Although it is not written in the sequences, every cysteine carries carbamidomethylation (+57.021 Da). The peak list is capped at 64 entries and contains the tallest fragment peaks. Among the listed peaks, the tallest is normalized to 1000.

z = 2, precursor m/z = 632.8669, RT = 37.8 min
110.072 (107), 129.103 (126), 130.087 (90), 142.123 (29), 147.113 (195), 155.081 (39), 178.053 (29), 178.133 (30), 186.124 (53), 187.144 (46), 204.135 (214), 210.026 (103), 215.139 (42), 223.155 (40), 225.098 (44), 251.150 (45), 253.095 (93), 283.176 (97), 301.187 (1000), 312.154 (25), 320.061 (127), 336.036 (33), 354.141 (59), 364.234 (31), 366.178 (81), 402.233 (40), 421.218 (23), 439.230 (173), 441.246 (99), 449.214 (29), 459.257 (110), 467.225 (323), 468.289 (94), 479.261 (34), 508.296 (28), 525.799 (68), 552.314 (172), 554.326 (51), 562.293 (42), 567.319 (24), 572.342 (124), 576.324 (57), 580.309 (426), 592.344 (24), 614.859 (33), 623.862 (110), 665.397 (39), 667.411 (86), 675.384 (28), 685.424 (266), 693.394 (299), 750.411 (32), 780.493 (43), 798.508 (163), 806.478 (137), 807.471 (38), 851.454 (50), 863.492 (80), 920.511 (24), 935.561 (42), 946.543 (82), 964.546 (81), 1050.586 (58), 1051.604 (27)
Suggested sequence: LTDHIIIGTPGK
Confidence: uncertain
Other candidates: ITDHILIGTPGK (uncertain)
Leucine and isoleucine cannot be told apart here.
Precursor neutral mass: 1263.719 Da
Annotation (first sequence):
  110.072 imm H
  129.103 y1-H2O
  130.087 y1-NH3
  147.113 y1
  155.081 int PG
  186.124 y2-H2O
  187.144 a2
  204.135 y2
  215.139 b2
  223.155 int HI-CO
  225.098 int DH-CO
  251.150 int HI
  253.095 int DH
  283.176 y3-H2O
  301.187 y3
  312.154 b3-H2O
  354.141 int TDH
  364.234 int HII
  366.178 int DHI
  402.233 y4
  439.230 a4
  441.246 y5-H2O
  449.214 b4-H2O
  459.257 y5
  467.225 b4
  468.289 y9²⁺
  479.261 int DHII
  525.799 y10²⁺
  552.314 a5
  554.326 y6-H2O
  562.293 b5-H2O
  567.319 y11-H2O²⁺
  572.342 y6
  576.324 y11²⁺
  580.309 b5
  623.862 precursor-H2O²⁺
  665.397 a6
  667.411 y7-H2O
  675.384 b6-H2O
  685.424 y7
  693.394 b6
  780.493 y8-H2O
  798.508 y8
  806.478 b7
  863.492 b8
  935.561 y9
  946.543 b9-H2O
  964.546 b9
  1050.586 y10

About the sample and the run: The proteins had been digested by trypsin. Spectra were acquired by HCD fragmentation; the instrument was Q Exactive.